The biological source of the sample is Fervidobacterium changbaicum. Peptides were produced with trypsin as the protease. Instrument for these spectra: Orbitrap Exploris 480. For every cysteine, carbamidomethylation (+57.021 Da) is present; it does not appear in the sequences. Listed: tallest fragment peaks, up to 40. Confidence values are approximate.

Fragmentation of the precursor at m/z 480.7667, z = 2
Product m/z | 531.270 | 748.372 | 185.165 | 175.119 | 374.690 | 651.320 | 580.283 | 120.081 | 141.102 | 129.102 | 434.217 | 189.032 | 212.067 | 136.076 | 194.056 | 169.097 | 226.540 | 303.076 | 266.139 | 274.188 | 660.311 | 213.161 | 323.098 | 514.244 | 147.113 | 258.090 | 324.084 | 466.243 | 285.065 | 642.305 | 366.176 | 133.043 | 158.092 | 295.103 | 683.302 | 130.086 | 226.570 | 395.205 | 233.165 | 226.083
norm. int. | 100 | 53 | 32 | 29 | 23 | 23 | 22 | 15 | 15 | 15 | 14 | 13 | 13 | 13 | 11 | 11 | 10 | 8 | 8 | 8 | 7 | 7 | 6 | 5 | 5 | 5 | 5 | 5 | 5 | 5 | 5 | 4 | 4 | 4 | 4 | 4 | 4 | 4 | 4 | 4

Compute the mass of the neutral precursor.
959.519 Da, calculated as (m/z − 1.00728) × 2.

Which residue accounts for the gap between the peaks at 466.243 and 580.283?
A gap of 114.040 fits asparagine (N), residue mass 114.043.

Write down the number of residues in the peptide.
9 amino acid residues.

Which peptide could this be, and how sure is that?
IVPANAGYR - very strong

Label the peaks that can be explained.
136.08 Y immonium, 141.10 internal PA-CO, 158.09 y1-NH3, 169.10 internal PA, 175.12 y1, 185.17 a2, 213.16 b2, 366.18 y7-NH3++, 374.69 y7++, 395.21 y3, 466.24 y4, 580.28 y5, 651.32 y6, 748.37 y7